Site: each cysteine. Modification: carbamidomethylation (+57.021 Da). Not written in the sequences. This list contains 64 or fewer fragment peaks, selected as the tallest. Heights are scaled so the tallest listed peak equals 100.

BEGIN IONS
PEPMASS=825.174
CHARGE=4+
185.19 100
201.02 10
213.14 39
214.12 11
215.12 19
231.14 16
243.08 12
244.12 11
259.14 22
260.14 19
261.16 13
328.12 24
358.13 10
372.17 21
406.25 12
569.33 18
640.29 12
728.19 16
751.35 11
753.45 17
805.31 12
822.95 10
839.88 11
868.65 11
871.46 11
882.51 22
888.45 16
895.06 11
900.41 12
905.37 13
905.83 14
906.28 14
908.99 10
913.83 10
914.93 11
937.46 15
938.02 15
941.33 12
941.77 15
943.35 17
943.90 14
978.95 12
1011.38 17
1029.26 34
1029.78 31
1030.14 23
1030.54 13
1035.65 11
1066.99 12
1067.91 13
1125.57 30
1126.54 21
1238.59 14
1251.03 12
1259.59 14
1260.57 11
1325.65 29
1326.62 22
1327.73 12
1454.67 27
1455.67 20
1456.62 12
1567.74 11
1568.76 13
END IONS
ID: VLDELTLSKTDLE(+14.02)MQIESLNEELAYMKK
ID confidence: doubtful
Runners-up: VLDE(+14.02)LTLSKTDLEMQIESLNEELAYMKK [doubtful]; VLDELTLSKTD(+14.02)LEMQIESLNEELAYMKK [doubtful]; VLDELTLSK(+14.02)TDLEMQIESLNEELAYMKK [doubtful]
Neutral mass: 3296.667 Da
Peak labels (top candidate):
- a2, 185.19
- b2, 213.14
- b3, 328.12
- y3, 406.25
- y4, 569.33
- y5, 640.29
- y6, 753.45
- b8, 871.46
- y7, 882.51
- y8, 1011.38
- y26^3, 1029.26
- y27^3, 1066.99
- y9, 1125.57
- y9 isotope, 1126.54
- y10, 1238.59
- y11, 1325.65
- y11 isotope, 1326.62
- y12, 1454.67
- y12 isotope, 1455.67
- y13, 1567.74
- y13 isotope, 1568.76

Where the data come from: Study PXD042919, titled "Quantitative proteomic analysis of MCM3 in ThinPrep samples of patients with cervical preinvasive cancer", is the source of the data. Sampled organism(s): Homo sapiens. Conditions of this sample: material: cervical cytology cells (ThinPrep liquid-based sample); method: Orbitrap Fusion, DDA. The enzyme used for digestion was trypsin. Fragment m/z values are accurate only to about 0.5.